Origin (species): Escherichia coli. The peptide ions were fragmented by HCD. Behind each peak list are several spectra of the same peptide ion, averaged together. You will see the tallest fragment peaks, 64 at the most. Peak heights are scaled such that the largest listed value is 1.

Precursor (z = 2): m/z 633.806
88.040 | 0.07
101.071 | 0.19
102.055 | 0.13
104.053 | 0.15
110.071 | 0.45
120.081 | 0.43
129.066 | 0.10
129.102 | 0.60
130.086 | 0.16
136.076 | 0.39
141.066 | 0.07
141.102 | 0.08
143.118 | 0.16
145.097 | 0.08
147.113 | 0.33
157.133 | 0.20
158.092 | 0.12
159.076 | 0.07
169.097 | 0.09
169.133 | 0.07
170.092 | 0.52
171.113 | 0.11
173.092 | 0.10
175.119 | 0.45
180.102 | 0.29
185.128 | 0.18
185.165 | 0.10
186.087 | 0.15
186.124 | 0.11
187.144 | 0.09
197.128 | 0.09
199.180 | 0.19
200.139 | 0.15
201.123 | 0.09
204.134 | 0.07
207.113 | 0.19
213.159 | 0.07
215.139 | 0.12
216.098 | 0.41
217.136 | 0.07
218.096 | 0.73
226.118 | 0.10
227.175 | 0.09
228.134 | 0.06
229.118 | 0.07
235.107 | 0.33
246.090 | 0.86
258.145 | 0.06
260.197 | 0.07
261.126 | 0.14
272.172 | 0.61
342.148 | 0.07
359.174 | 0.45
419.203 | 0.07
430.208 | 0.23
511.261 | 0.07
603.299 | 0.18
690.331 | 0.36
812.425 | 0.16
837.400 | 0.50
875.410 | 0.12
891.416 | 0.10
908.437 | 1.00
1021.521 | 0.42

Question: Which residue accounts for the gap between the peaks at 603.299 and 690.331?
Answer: Delta = 87.032; match: serine (S) (residue mass 87.032).

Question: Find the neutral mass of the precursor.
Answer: Using (m/z − 1.00728) × 2, the mass is 1265.597 Da.

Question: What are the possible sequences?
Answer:
1) NMIAFSGSHFR - 99%

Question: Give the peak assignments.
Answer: 908.437 [y(8)], 246.090 [b(2)], 218.096 [a(2)], 837.400 [y(7)], 359.174 [b(3)], 175.119 [y(1)], 110.071 [imm. H], 120.081 [imm. F], 1021.521 [y(9)], 690.331 [y(6)], 235.107 [internal FS], 430.208 [b(4)], 157.133 [internal IA-CO], 207.113 [internal FS-CO], 603.299 [y(5)], 185.128 [internal IA], 104.053 [imm. M], 158.092 [y(1)-NH3], 891.416 [y(8)-NH3], 419.203 [y(7)++], 342.148 [b(3)-NH3], 511.261 [y(9)++]

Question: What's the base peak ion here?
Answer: m/z: 908.437 | Ion: y(8) | Description: the last 8 residues (AFSGSHFR), charge 1+